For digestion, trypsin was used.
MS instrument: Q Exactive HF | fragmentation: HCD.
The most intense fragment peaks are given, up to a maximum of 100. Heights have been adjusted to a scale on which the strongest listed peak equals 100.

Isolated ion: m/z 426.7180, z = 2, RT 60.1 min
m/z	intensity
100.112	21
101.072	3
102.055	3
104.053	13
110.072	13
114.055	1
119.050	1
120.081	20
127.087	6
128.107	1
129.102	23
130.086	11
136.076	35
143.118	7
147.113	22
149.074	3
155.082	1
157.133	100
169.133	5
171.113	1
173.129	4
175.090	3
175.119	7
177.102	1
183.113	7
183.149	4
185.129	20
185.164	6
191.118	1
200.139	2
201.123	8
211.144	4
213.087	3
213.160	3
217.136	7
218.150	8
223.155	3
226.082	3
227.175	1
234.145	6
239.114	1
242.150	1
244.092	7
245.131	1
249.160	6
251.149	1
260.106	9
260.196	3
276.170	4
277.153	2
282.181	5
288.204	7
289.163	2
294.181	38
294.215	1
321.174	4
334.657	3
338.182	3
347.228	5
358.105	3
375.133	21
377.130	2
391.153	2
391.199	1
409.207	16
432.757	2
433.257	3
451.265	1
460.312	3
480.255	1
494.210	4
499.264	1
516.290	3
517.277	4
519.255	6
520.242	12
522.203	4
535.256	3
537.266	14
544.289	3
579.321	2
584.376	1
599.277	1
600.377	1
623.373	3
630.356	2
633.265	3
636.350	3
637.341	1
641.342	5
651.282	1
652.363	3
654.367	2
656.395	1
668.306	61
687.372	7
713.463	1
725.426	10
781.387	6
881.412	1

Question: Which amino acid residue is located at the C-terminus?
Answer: Lysine, K.

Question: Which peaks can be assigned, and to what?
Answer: y(1) +K 147.11; y(2) +F 294.18; y(3) +D 409.21; y(4) +Q 537.27; y(5) +M 668.31; y(5)^2+ 334.66; y(6) +L 781.39; y(6)^2+ 391.20; b(2) +AL 185.13; y(1)-18 129.10; y(1)-17 130.09; y(2)-18 276.17; y(2)-17 277.15; y(4)-18 519.26; y(4)-17 520.24; y(5)-17 651.28; a(2) 157.13; internal LM-28 217.14; internal QD 244.09; internal LM 245.13; internal MQ 260.11; internal MQD 375.13; internal MQDF 522.20; immonium Q 101.07; immonium M 104.05; immonium F 120.08

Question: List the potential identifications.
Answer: ALMQDFK
Certainty: 0.99

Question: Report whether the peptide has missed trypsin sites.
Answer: It has none.

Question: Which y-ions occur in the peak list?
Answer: y1, y2, y3, y4, y5 and y6.